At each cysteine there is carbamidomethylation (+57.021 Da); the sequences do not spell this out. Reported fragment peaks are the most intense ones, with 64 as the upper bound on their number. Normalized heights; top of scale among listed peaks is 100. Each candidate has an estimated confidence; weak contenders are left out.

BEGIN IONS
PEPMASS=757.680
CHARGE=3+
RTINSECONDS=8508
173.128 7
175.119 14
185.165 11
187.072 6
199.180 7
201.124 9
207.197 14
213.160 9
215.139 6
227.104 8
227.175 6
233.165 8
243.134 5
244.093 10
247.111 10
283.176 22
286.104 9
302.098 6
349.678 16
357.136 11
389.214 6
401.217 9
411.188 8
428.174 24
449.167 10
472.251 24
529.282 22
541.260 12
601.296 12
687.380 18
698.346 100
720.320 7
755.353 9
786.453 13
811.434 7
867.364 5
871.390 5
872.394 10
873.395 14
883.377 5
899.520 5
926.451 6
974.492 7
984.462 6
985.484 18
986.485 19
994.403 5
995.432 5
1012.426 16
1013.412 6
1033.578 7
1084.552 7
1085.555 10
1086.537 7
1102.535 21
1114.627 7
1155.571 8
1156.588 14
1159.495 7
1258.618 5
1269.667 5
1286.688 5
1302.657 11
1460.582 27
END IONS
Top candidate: [+42.0106]-KEDGTFYEFGEDIPEAPER
Confidence: very strong, 99%
Modifications: acetylation on the N-terminus; Monoisotopic mass: 2270.0015 Da; Share of listed intensity explained: 36%; Bonds covered: 11 of 18; From protein: Asparagine--tRNA ligase, cytoplasmic (NARS1, O43776); Species: Homo sapiens; Precursor neutral mass: 2270.018 Da
Peak labels: y_6+ = 698.346 | b_12+ = 1460.582 | y_4+ = 472.251 | y_6++ = 349.678 | b_8+ = 1012.426 | y_1+ = 175.119 | y_5+ = 601.296 | FGED internal = 449.167 | y_3+ = 401.217 | b_9+ = 1159.495 | y_7+ = 811.434 | b_6+ = 720.320 | EDG internal = 302.098 | y_8+ = 926.451 | b_7+ = 883.377 | b_8-H2O+ = 994.403

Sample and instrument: The sample material stems from Homo sapiens. Sample details: strain: OVISE; material: cultured cells; genotype: ARID1A mutant with tet-inducible wild-type ARID1A; treatment: vehicle (DMSO); time: 96 h; medium: RPMI 1640 with 10% fetal calf serum. Cleavage enzyme: trypsin. Fragmentation used: HCD.